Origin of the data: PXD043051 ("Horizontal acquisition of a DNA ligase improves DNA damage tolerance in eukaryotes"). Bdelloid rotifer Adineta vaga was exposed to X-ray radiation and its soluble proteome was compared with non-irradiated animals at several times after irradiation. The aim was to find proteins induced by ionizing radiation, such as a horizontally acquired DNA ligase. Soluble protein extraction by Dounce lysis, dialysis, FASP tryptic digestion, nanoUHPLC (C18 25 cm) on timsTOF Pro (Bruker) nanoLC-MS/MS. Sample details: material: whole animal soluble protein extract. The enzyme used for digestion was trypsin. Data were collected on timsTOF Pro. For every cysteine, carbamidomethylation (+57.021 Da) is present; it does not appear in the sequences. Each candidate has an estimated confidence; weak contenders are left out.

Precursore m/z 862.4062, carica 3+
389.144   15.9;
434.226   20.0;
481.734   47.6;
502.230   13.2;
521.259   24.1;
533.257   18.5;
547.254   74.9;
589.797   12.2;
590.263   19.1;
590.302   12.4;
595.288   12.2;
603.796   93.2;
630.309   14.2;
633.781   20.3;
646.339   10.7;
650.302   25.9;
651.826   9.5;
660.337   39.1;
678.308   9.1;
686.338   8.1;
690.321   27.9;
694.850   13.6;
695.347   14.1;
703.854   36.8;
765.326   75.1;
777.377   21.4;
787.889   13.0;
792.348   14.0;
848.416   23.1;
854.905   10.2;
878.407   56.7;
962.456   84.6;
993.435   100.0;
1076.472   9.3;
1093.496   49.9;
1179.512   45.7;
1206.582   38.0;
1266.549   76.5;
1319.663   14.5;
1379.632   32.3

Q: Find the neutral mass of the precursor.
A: 2584.197 Da = 3 × (m/z − 1.00728).

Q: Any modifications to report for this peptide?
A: Modifications to report: none.

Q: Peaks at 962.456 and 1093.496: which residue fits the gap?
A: Subtraction gives 131.040, which matches the residue mass of methionine (M) (131.040).

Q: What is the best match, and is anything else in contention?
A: AVSKDEFANMLISWDIDESSAEK (confidence 0.99)

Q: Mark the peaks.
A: 389.144 internal SWD, 434.226 y4, 481.734 b9^2, 502.230 internal ISWD, 521.259 y5, 547.254 b10^2, 590.263 y10^2, 595.288 b11-NH3^2, 603.796 b11^2, 630.309 b6, 633.781 y11^2, 650.302 y6, 651.826 b12-NH3^2, 660.337 b12^2, 690.321 y12^2, 694.850 b13-H2O^2, 695.347 b13-NH3^2, 703.854 b13^2, 765.326 y7, 777.377 b7, 787.889 b14-H2O^2, 848.416 b8, 878.407 y8, 962.456 b9, 993.435 y9, 1076.472 b10-NH3, 1093.496 b10, 1179.512 y10, 1206.582 b11, 1266.549 y11, 1319.663 b12, 1379.632 y12